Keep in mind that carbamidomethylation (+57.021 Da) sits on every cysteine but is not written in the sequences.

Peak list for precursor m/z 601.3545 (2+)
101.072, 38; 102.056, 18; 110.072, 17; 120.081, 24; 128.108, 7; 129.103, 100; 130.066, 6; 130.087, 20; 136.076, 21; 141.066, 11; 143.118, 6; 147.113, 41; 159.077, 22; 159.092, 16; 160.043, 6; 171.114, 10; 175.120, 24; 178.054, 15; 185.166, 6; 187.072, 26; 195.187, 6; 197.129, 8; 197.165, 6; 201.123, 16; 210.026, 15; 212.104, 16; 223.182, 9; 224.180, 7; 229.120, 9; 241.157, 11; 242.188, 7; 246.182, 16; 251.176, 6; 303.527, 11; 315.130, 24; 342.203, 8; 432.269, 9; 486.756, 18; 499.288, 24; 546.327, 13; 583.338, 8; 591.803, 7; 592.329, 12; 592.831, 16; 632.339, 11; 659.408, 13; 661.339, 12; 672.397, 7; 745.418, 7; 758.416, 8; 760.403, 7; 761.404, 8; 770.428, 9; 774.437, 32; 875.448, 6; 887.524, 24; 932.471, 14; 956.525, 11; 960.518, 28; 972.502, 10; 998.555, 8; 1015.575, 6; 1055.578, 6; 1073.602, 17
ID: KLSQIAEWVK
Probability: 99%
Modifications: none
Molecular formula: C56H92N14O15
Precursor error: +6.5 ppm
Bond coverage: 7 of 9
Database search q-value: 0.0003
From protein: Efflux RND transporter permease subunit (KB449_16010, A0ABT6TIV0)
Protein positions: 754-763
Order not shown by the fragments: S3-Q4, A6-E7
Peak assignments: 147.113: y1 +K, 246.182: y2 +V, 632.339: y5 +AEW, 745.418: y6 +I, 960.518: y8 +SQ, 1073.602: y9 +L, 242.188: b2 +KL, 770.428: b7, 956.525: b8 +W, 1055.578: b9 +V, 129.103: y1-H2O, 130.087: y1-NH3, 224.180: b2-H2O, 592.831: precursor-NH3^2, 101.072: Q immonium, 102.056: E immonium, 159.092: W immonium

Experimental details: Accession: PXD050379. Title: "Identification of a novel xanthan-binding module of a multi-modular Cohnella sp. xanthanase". The sample was sourced from Cohnella sp. The enzyme used for digestion was trypsin. Recorded with HCD fragmentation (instrument: Q Exactive HF).